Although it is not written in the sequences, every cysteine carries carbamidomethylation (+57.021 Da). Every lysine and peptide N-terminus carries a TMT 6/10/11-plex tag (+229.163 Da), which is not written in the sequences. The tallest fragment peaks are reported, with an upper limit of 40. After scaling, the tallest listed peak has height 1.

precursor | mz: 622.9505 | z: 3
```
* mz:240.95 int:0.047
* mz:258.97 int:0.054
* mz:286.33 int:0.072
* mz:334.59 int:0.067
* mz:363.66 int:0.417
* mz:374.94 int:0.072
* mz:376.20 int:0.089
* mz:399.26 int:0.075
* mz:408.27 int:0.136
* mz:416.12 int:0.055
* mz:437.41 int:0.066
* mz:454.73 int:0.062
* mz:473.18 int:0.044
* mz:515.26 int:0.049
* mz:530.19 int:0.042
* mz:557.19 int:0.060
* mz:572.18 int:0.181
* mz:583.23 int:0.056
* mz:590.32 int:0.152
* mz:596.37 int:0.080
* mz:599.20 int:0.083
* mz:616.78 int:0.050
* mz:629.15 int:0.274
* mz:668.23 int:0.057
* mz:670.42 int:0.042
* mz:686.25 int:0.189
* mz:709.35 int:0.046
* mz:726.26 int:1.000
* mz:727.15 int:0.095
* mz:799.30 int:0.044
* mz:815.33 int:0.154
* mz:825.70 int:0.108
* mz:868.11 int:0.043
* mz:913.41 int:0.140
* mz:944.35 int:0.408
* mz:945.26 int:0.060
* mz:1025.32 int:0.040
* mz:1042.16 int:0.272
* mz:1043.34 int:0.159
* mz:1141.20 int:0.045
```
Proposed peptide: WGGS(+79.97)SEEVPGGPWGR
Estimated confidence: 70%
Lower-ranked matches: WGGSS(+79.97)EEVPGGPWGR (prob. 30%)
Localization is not certain.
Taxon: Homo sapiens
Fragment annotation (best match):
y7 2+	363.66
b6-H3PO4 2+	408.27
b1	416.12
b2	473.18
y4	515.26
b3	530.19
y5	572.18
p-H3PO4 3+	590.32
b4-H3PO4 or b10-H3PO4 2+	599.20
y6	629.15
b5-H3PO4	686.25
y7 or y14 2+	726.26
b6-H3PO4	815.33
b6	913.41
b7-H3PO4	944.35
b7-H3PO4 13C	945.26
b7	1042.16
b7 13C	1043.34
b8	1141.20

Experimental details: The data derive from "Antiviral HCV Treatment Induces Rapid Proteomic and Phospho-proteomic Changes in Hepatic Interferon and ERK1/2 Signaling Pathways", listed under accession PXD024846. The biological source of the sample is Homo sapiens. Sample details: material: liver biopsy; clinical group: chronic hepatitis C virus infection; treatment: before and after direct-acting antiviral therapy mixed in TMT plex. Instrument of acquisition: Orbitrap Fusion. Low-resolution MS/MS; allow 0.5 m/z on fragment masses.